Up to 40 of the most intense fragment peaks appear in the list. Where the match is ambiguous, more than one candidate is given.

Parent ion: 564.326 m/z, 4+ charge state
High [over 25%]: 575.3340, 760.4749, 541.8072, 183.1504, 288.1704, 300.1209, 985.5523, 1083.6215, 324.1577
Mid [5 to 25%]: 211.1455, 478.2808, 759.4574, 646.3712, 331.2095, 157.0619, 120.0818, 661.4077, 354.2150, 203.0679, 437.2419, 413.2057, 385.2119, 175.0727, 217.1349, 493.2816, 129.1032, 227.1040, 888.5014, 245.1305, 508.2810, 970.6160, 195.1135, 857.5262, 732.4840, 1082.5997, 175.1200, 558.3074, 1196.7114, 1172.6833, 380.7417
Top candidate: SDPIPGAKPLPVPPELAPFVGR (confidence 0.99)
Formula: C106H168N26O28
Theoretical neutral mass: 2253.2521 Da
Intensity explained: 78%
Bonds covered: 12 of 21
Protein: BAR/IMD domain-containing adapter protein 2 (BAIAP2, Q9UQB8)
Residues: 268-289
Species: Homo sapiens
Precursor neutral mass: 2253.275 Da
Order taken from the database: S1-D2, P5-V12, V20-G21
Assigned peaks: 120.0818 (F immonium), 175.0727 (a2), 175.1200 (y1), 183.1504 (PI-CO internal), 195.1135 (PP internal), 203.0679 (b2), 211.1455 (PI internal), 217.1349 (PF-CO internal), 227.1040 (PE internal), 245.1305 (PF internal), 288.1704 (y5²⁺), 300.1209 (b3), 324.1577 (PPE internal), 331.2095 (y3), 354.2150 (PGAK internal), 385.2119 (a4), 413.2057 (b4), 437.2419 (PPEL internal), 478.2808 (y4), 493.2816 (y9²⁺), 508.2810 (PPELA internal), 541.8072 (y10²⁺), 558.3074 (y5-NH3), 575.3340 (y5), 646.3712 (y6), 759.4574 (y7), 888.5014 (y8), 985.5523 (y9), 1082.5997 (y10), 1172.6833 (b12)

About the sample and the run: The sample comes from Homo sapiens. Fragmentation type: HCD.